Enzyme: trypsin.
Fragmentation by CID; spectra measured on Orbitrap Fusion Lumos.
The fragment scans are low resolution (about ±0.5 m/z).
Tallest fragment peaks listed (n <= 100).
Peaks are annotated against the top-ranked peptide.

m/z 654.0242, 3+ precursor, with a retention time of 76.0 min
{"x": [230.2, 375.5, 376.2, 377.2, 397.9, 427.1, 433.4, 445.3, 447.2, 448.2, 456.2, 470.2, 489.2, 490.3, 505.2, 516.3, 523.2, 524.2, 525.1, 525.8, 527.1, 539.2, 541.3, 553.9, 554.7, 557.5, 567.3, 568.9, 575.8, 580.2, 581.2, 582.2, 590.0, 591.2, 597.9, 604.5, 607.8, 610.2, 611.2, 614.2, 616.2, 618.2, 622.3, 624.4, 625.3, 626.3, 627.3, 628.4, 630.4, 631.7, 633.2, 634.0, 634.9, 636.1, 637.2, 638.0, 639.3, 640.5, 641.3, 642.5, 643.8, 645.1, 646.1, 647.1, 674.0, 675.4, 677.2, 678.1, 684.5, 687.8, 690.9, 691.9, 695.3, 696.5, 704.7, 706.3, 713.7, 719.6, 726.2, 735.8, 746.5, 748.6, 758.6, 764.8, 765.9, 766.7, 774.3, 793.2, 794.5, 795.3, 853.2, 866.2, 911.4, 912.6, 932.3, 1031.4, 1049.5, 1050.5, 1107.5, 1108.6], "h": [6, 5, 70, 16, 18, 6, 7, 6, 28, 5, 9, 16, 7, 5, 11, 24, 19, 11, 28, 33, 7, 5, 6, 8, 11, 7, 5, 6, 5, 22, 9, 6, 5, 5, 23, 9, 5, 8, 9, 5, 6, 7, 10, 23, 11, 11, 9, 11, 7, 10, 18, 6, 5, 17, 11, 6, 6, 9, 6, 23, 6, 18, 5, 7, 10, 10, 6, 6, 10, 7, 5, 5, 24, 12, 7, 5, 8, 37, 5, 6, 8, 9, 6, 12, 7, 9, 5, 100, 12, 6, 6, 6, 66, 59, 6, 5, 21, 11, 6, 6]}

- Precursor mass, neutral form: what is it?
  1959.051 Da [(m/z − 1.00728) × 3].

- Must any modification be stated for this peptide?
  The answer is yes: a TMT 6/10/11-plex tag on the N-terminus and a TMT 6/10/11-plex tag on K15.

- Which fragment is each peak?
  y1	376.2
y2	523.2
y3	580.2
y4	695.3
y8	1049.5
y8(2+)	525.1
y10(2+)	618.2
b7	911.4
b7(2+)	456.2
b9	1107.5
b9(2+)	554.7
b10(2+)	597.9
b11(2+)	633.2
b13(2+)	719.6
b14(2+)	793.2
y8-H2O(2+)	516.3
b7-H2O(2+)	447.2
b11-H2O(2+)	624.4
y2-H2O or b8(2+)	505.2
y1 isotope	377.2
y3 isotope	581.2
y4 isotope	696.5
y8 isotope	1050.5

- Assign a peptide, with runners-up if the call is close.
    [TMT6plex]-GGFSFSVPVSADGFK[TMT6plex] - near certain

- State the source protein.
  E3 SUMO-protein ligase RanBP2 (LOC100511376, A0A8D0XIB6), residues 1872 to 1886; number of other genes with the same peptide: 5.

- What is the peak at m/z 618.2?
  The peak at m/z 618.2 is y10(2+): the last 10 residues (SVPVSADGFK), charge 2+.

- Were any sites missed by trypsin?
  Zero.

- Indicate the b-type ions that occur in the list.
  b7, b9, b10, b11, b13 and b14.